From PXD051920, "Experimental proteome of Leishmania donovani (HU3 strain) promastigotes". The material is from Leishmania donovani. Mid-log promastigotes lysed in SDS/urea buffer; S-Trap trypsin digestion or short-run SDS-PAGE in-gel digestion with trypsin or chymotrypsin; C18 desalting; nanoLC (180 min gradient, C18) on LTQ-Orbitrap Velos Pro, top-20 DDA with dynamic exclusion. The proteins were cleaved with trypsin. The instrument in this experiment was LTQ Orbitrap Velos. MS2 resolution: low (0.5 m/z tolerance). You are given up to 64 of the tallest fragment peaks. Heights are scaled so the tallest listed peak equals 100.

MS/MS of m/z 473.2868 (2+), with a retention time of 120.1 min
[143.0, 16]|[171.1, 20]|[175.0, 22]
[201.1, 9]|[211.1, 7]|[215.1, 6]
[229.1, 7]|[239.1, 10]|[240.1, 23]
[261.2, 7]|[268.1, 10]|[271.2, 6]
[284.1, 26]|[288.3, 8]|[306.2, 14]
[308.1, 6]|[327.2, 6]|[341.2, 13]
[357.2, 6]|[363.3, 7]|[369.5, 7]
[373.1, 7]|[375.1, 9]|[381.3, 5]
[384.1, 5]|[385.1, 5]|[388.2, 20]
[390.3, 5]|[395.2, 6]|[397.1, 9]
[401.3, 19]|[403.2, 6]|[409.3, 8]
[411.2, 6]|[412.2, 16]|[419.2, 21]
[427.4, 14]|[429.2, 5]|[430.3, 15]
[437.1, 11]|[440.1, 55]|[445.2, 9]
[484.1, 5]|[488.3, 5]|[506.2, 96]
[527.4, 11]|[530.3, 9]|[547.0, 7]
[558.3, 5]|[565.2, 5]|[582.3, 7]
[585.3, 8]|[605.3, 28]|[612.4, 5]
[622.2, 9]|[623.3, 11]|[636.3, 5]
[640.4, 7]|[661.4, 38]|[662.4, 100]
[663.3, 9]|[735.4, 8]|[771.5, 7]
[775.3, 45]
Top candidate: GIIGVSIMR
Assignment confidence: near certain
Not ruled out: none in contention
PTMs: none | Formula: C41H76N12O11S | Theoretical neutral mass: 944.5477 Da | Mass error: +12.0 ppm | Matched intensity: 59% | Bond coverage: 7 of 8 | Order not shown by the fragments: G1-I2
Assigned peaks: 175.0 (y1) | 306.2 (y2) | 419.2 (y3) | 506.2 (y4) | 605.3 (y5) | 662.4 (y6) | 775.3 (y7) | 388.2 (y7^2) | 171.1 (b2) | 284.1 (b3) | 341.2 (b4) | 440.1 (b5) | 527.4 (b6) | 640.4 (b7) | 771.5 (b8) | 401.3 (y3-H2O) | 488.3 (y4-H2O) | 143.0 (a2) | 412.2 (a5) | 663.3 (y6 iso1)